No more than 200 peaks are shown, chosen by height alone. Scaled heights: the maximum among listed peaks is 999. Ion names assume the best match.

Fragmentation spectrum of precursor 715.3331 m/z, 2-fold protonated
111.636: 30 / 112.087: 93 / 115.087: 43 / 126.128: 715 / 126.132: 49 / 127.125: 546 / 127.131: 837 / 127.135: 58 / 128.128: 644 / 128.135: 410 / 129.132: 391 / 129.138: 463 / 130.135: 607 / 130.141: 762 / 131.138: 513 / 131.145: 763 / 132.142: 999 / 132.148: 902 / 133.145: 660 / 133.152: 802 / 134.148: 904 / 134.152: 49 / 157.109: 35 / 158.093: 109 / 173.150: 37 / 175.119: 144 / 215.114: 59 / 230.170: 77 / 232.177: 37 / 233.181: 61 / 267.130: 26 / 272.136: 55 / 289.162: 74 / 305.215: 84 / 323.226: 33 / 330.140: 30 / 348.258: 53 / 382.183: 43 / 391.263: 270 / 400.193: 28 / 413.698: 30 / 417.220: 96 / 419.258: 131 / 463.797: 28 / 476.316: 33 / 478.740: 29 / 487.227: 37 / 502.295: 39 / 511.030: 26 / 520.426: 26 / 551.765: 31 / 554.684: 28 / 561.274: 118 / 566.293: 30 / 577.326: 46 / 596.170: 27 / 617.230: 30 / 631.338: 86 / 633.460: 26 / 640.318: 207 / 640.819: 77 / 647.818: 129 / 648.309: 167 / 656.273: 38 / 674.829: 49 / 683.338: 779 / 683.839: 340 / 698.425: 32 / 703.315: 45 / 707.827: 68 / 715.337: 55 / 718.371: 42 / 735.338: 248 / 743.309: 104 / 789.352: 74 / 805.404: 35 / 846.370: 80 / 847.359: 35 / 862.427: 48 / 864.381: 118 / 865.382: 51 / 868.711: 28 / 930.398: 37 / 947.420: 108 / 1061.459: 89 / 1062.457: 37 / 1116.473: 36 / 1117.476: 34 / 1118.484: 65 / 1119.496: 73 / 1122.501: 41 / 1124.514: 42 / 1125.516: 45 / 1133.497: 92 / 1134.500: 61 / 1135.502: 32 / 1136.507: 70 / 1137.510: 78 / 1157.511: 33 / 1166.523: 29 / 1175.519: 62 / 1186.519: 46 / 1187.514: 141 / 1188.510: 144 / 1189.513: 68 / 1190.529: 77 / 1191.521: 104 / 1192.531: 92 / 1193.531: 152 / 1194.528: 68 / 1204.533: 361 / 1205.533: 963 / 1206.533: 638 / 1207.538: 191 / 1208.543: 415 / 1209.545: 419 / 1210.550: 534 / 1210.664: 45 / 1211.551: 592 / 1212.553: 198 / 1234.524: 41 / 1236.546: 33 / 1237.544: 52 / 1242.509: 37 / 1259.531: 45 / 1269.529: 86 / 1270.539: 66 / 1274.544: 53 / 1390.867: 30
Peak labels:
112.087	Imm-R-NH3
126.128	reporter
126.132	reporter
127.125	reporter
127.131	reporter
127.135	reporter
128.128	reporter
128.135	reporter
129.132	reporter
129.138	reporter
130.135	reporter
130.141	reporter
131.138	reporter
131.145	reporter
132.142	reporter
132.148	reporter
133.145	reporter
133.152	reporter
134.148	reporter
134.152	reporter
157.109	y1-H2O+
158.093	y1-NH3+
175.119	y1+
215.114	y2-NH3+
272.136	y3-NH3+
289.162	y3+
305.215	intact tag
391.263	a1+
400.193	y4-NH3+
417.220	y4+
419.258	b1+
487.227	y5-NH3+
502.295	b2-CH4SO+
561.274	y6+
566.293	b2+
631.338	b3-CH4SO+
648.309	y7+
683.338	precursor-CH4SO++
683.839	precursor-CH4SO++ M+1
715.337	precursor++
718.371	b4-CH4SO+
735.338	y8+
805.404	b5-CH4SO+
846.370	y9-H2O+
847.359	y9-NH3+
862.427	b6-CH4SO+
864.381	y9+
865.382	y9+ M+1
947.420	y10-CH4SO+
1237.544	b10-H2O+
Ranking:
1. [+304.2071]-NM[+15.9949]ESSGSQGGR, 0.99
Monoisotopic mass: 1428.6588 Da
Mass error: -5.0 ppm
Explained intensity: 64%
From protein: TATA-binding protein-associated factor 2N (TAF15, Q92804)
Residues: 91-101
Termini: one end was not made by the enzyme
Order not fixed by the main ion series: G6-S7

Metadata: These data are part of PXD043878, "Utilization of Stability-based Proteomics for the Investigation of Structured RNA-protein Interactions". Organism of origin: Homo sapiens. Recorded for this sample: strain: LNCaP; material: nuclear lysate. Cleavage enzyme: trypsin. The instrument was Orbitrap Exploris 480, and the fragmentation method was HCD.